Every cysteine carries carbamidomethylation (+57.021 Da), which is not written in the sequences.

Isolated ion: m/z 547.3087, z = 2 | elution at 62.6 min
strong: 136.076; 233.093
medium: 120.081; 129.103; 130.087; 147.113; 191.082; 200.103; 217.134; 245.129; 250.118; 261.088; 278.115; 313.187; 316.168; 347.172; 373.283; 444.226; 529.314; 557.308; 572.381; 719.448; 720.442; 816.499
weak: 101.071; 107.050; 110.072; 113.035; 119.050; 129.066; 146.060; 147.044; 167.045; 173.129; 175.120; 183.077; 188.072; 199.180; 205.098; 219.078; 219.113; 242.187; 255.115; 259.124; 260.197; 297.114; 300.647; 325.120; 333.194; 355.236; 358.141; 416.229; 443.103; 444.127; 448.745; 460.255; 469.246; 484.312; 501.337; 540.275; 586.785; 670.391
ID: YNPFAQLLK - firm, 99%
Mods: none; Formula: C53H80N12O13; Precursor mass error: +5.5 ppm; Explained intensity: 75%; Backbone bonds with an ion: 7 of 8; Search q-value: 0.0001; From protein: RNA-binding transcriptional accessory protein (FUT82_00330, A0A0B7GXM5); Residues: 790-798; Residues the ladder does not order: Y1-N2
Annotated peaks:
136.08: imm(Y)
444.23: internal PFAQ
816.50: y7
217.13: internal PF-CO
572.38: y5
120.08: imm(F)
557.31: internal PFAQL
316.17: internal PFA
261.09: b2-NH3
147.11: y1
129.10: y1-H2O
245.13: internal PF
200.10: internal AQ
719.45: y6
313.19: internal AQL
278.12: b2
130.09: y1-NH3
347.17: a3
373.28: y3
250.12: a2
101.07: imm(Q)
460.26: internal FAQL
484.31: y4-NH3
260.20: y2
670.39: internal PFAQLL
358.14: b3-NH3
219.11: internal FA
501.34: y4
242.19: y2-H2O
355.24: internal QLL

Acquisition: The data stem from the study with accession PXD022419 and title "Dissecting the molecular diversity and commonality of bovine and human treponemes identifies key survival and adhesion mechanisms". The sample: material: cell pellet. Digestion enzyme: trypsin. The measurements were made on Q Exactive.